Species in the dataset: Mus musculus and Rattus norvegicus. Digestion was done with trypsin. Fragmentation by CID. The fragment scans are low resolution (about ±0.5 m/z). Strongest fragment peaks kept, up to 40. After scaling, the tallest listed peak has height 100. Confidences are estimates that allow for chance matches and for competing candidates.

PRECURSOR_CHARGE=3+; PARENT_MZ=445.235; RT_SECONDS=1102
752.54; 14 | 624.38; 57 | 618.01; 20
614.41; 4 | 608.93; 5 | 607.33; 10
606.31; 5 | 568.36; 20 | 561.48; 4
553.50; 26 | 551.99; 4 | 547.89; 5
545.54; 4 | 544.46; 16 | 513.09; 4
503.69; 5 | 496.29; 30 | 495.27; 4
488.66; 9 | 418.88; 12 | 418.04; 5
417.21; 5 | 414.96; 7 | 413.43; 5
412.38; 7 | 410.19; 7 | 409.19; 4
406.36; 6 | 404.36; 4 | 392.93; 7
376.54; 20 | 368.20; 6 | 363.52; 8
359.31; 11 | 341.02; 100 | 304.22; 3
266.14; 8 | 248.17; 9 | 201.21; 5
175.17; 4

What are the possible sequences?
#1 VEESHKQHLAR (very high, 99%)

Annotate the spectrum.
y1 at 175.17; a2 at 201.21; y3 at 359.31; y6++ at 376.54; b8++ or y8++ at 488.66; y4 at 496.29; y9++ at 553.50; y5-NH3 at 607.33; y10++ at 618.01; y5 at 624.38; y6 at 752.54

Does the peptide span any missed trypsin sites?
Yes: after K6 (1 in all).